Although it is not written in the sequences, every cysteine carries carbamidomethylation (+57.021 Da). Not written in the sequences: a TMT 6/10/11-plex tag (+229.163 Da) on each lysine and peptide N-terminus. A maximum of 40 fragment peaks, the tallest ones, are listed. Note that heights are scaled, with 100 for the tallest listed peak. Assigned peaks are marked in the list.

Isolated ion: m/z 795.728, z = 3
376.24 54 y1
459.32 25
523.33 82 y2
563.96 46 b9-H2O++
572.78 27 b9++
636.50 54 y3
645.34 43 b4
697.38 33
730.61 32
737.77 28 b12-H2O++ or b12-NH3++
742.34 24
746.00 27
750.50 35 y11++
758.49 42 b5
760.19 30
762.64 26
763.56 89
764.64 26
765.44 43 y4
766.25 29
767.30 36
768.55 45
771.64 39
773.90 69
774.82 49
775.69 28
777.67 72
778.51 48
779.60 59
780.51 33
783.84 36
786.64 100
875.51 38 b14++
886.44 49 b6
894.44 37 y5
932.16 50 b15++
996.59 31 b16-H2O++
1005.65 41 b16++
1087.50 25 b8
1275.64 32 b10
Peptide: NATELQNSGMSEEELM[+15.9949]K
Confidence: 0.99
Other candidates: -
PTMs: oxidation on M16; Chemical formula: C92[13C]8H167N23[15N]2O37S2; Monoisotopic mass: 2384.1605 Da; Matched intensity: 44%; Bond coverage: 11 of 16; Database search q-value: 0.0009; Species: Mus musculus; Measured neutral mass: 2384.162 Da; Order not shown by the fragments: N1-E4, N7-S8, S11-E12

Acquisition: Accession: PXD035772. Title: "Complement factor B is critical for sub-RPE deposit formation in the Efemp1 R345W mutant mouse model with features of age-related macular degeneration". The biological source of the sample is Mus musculus. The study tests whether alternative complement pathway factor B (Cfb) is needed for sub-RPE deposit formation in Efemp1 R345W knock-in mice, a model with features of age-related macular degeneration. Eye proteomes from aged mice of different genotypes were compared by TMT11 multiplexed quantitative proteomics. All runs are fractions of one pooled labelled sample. Proteins were subjected to digestion with trypsin. Mass spectrometer Orbitrap Fusion Lumos, fragmentation CID. Fragment m/z values are accurate only to about 0.5.